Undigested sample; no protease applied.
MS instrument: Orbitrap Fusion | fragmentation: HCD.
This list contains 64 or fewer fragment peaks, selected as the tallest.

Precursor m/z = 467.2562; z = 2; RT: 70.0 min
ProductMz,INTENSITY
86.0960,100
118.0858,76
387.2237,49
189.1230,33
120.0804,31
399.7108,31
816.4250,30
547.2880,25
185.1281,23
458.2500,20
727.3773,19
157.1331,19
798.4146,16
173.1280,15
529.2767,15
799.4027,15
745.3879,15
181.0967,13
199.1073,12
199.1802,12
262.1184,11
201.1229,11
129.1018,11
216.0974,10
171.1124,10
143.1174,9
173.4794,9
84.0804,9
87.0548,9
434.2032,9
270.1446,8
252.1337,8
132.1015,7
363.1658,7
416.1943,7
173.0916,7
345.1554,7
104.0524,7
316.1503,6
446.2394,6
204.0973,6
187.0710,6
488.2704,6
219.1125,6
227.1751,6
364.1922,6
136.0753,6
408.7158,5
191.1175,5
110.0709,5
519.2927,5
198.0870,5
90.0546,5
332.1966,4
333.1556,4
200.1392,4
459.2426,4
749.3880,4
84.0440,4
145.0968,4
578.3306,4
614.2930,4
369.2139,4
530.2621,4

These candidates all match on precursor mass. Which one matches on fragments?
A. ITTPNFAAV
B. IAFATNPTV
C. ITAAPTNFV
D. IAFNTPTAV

D, IAFNTPTAV. Matches (b and y ions) = 4 for A, 5 for B, 2 for C and 11 for D.

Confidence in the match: confident, 99%
Peak annotations:
86.0960,Imm-L/I
118.0858,y1
387.2237,y4
189.1230,y2
120.0804,Imm-F
816.4250,b8
547.2880,b5
185.1281,b2
458.2500,p-H2O++
727.3773,b7-H2O
157.1331,a2
798.4146,b8-H2O
529.2767,b5-H2O
799.4027,b8-NH3
745.3879,b7
181.0967,int(TP-H2O)
199.1073,int(TP)
262.1184,int(FN)
216.0974,int(NT)
171.1124,y2-H2O
87.0548,Imm-N
434.2032,int(AFNT)
270.1446,int(PTA)
252.1337,int(PTA-H2O)
363.1658,int(FNT)
173.0916,int(TA)
345.1554,int(FNT-H2O)
446.2394,b4
488.2704,y5
219.1125,int(AF)
191.1175,int(AF-CO)
519.2927,a5
198.0870,int(NT-H2O)
332.1966,b3
333.1556,int(AFN)
749.3880,y7
145.0968,int(TA-CO)
369.2139,y4-H2O
530.2621,b5-NH3